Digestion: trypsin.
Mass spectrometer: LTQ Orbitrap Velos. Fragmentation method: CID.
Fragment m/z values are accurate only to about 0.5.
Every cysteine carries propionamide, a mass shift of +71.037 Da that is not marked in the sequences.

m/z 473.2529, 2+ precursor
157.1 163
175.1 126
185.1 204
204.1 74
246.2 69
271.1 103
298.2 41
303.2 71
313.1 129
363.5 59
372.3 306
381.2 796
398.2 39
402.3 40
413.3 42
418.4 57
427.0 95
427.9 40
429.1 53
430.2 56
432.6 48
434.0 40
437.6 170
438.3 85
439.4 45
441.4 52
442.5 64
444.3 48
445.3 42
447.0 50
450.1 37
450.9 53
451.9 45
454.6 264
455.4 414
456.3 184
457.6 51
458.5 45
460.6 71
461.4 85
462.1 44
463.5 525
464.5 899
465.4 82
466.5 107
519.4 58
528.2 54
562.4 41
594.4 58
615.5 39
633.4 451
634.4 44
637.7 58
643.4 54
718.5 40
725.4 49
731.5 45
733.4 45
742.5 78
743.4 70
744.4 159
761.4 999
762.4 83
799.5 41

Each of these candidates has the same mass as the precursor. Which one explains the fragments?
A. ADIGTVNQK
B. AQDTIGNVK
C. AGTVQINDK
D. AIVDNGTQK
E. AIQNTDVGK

Candidate E, AIQNTDVGK.

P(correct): 0.99
Fragment ions:
157.1 → a2+
185.1 → b2+
204.1 → y2+
303.2 → y3+
313.1 → b3+
372.3 → y7-H2O++
381.2 → y7++
427.0 → b4+
464.5 → prec-H2O++
519.4 → y5+
528.2 → b5+
633.4 → y6+
634.4 → y6+ 13C
643.4 → b6+
725.4 → b7-NH3+
742.5 → b7+
744.4 → y7-NH3+
761.4 → y7+
762.4 → y7+ 13C
799.5 → b8+